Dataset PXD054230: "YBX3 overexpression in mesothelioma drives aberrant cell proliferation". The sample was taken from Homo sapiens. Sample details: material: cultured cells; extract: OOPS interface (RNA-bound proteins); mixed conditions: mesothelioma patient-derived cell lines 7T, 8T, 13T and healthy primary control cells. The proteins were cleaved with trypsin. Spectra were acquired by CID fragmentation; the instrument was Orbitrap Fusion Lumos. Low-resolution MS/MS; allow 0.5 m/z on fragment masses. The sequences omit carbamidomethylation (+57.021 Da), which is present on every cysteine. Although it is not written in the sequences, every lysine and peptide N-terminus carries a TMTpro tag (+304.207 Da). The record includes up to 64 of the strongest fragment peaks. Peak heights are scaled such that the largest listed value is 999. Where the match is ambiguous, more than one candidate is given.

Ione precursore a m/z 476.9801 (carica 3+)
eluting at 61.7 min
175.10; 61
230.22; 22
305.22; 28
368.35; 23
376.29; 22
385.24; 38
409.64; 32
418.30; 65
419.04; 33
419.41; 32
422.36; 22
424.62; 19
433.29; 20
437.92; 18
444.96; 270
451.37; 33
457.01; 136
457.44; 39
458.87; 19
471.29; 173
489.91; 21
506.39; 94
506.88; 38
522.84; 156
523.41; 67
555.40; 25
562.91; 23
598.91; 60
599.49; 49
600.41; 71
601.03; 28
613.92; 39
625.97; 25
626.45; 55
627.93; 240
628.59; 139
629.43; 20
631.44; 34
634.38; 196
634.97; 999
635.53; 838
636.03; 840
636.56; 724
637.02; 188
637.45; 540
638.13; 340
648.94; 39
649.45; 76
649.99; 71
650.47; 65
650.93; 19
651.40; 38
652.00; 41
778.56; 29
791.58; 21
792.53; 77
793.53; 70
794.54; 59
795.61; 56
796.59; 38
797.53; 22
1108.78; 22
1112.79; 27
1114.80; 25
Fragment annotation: y1 at 175.10 | y3 at 385.24 | y6^2 at 506.39 | b1 at 418.30 | b2 at 555.40 | b4^2 at 522.84 | b6^2 at 627.93 | prec-H2O^3 at 471.29
Best hit: LHGKPIR [90%]
Error: -2.6 ppm
Matched intensity: 11%
Bonds covered: 4 of 6
Species: Homo sapiens
Precursor neutral mass: 1427.918 Da